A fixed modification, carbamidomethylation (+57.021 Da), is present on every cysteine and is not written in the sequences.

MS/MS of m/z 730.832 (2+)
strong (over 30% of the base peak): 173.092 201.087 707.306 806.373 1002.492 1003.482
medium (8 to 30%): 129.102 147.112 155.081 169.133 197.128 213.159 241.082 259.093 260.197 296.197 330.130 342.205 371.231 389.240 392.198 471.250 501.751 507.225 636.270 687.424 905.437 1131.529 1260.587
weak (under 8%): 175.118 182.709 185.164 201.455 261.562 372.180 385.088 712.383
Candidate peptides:
1. AEEEPVVAEDGGMK (secure, 99%)
Calculated monoisotopic mass: 1459.6501 Da; Intensity explained: 75%; Bond coverage: 10 of 13; Order taken from the database: A1-E2, G11-M13
Peak assignments:
1002.492 → y10
201.087 → b2
806.373 → y8
707.306 → y7
173.092 → a2
259.093 → EE internal
330.130 → b3
392.198 → y4
169.133 → PV-CO internal
636.270 → y6
905.437 → y9
1131.529 → y11
241.082 → EE-H2O internal
197.128 → PV internal
501.751 → y10^2
147.112 → y1
1260.587 → y12
507.225 → y5
129.102 → y1-H2O
296.197 → PVV internal

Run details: Proteins were digested with trypsin. Which instrument and fragmentation? Q Exactive HF and HCD.